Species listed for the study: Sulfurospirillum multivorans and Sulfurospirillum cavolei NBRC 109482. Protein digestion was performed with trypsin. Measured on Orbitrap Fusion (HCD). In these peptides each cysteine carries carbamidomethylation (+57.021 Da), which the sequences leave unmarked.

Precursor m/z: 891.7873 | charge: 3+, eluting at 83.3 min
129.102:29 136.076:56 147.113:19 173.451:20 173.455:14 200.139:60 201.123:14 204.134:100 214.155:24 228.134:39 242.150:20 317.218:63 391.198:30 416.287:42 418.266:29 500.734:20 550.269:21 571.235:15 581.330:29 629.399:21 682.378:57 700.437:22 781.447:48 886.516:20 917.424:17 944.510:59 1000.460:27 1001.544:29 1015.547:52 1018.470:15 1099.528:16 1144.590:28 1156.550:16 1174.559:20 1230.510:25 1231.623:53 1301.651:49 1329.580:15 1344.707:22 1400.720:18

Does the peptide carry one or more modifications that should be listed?
No modifications to list.

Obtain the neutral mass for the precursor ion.
The calculation (m/z − 1.00728) × 3 returns 2672.340 Da.

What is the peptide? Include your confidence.
QILAECMATVGVVGNEDWANVVIGK
Assignment confidence: 99%
Alternatives: none close

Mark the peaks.
147.113 y1
204.134 y2
317.218 y3
416.287 y4
629.399 y6
700.437 y7
886.516 y8
1001.544 y9
1301.651 y12
1400.720 y13
242.150 b2
917.424 b8
1018.470 b9
1174.559 b11
129.102 y1-18
1000.460 b9-18
1099.528 b10-18
1156.550 b11-18
214.155 a2
201.123 int(TV)

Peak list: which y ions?
y1, y2, y3, y4, y6, y7, y8, y9, y12 and y13.

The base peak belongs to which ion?
Assignment for m/z 204.134: y2, i.e. the last 2 residues (GK), charge 1+.

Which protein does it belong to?
Large ribosomal subunit protein uL2 (rplB, A0AA86AND8, Sulfurospirillum multivorans), residues 184 to 208.